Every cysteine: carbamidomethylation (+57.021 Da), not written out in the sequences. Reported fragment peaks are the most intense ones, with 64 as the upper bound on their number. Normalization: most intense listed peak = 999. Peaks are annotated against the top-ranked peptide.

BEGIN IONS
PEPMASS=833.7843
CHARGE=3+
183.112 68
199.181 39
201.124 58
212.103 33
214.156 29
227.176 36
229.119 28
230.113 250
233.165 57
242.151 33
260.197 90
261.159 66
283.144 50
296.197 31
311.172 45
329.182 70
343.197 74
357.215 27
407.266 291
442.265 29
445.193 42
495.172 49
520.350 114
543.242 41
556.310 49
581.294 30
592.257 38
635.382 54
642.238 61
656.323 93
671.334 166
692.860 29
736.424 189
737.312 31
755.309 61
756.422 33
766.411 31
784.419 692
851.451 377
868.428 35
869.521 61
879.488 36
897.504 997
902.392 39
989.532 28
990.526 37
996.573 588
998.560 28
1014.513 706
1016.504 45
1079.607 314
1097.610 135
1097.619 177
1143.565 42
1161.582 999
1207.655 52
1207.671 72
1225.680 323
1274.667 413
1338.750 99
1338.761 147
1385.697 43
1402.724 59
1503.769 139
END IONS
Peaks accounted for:
m/z 260.197: y2 +LK
m/z 407.266: y3 +F
m/z 520.350: y4 +I
m/z 635.382: y5 +D
m/z 736.424: y6 +T
m/z 851.451: y7 +D
m/z 1014.513: y8 +Y
m/z 1161.582: y9 +F
m/z 581.294: y9²⁺
m/z 1274.667: y10 +L
m/z 1402.724: y11 +Q
m/z 1503.769: y12 +T
m/z 357.215: b3 +KID
m/z 556.310: b6 +AGA
m/z 671.334: b7 +D
m/z 784.419: b8 +L
m/z 897.504: b9 +I
m/z 996.573: b10 +V
m/z 1097.619: b11 +T
m/z 1225.680: b12 +Q
m/z 1338.761: b13 +L
m/z 1143.565: y9-H2O
m/z 1385.697: y11-NH3
m/z 692.860: y11-H2O²⁺
m/z 766.411: b8-H2O
m/z 879.488: b9-H2O
m/z 1079.607: b11-H2O
m/z 1207.671: b12-H2O
m/z 756.422: a8
m/z 183.112: VT-H2O internal
m/z 199.181: LI-CO internal
m/z 201.124: VT internal
m/z 212.103: TQ-H2O internal
m/z 214.156: QL-CO internal
m/z 227.176: LI internal
m/z 229.119: ID internal
m/z 230.113: TQ internal
m/z 233.165: LF-CO internal
m/z 242.151: QL internal
m/z 261.159: LF internal
m/z 311.172: VTQ-H2O internal
m/z 329.182: VTQ internal
m/z 343.197: TQL internal
m/z 442.265: IVTQ internal
m/z 445.193: DTDI internal
m/z 495.172: YDTD internal
Candidate: KIDAGADLIVTQLFYDTDIFLK, probability 99%
Modified residues: none
Elemental formula: C117H183N25O35
Bonds covered: 16 of 21
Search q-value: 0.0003
Neutral mass: 2498.331 Da

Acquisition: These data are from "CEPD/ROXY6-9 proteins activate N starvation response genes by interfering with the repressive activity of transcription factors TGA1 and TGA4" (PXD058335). Taxonomy: Arabidopsis thaliana. Proximity labeling (TurboID) was used to identify proteins near the glutaredoxin-like protein ROXY9/CEPD in Arabidopsis roots, to understand how CEPDs activate nitrogen starvation response genes through TGA1/TGA4 transcription factors. Roots from UBQ10:HA2-TurboID-ROXY9 lines (cepd quadruple mutant background) and a UBQ10:HA2-TurboID control line, grown under full-nutrition or full-to-low nitrogen transfer regimes, were biotin-labeled in 4 independent experiments. Sample details: strain: Col-0; material: root; treatment: biotin 150 µM, 1 h; extract: streptavidin pull-down of biotinylated proteins. The digesting enzyme was trypsin. Mass spectrometer used: Q Exactive HF. Where isotope peaks gave a fragment's charge, it was converted to its singly charged m/z.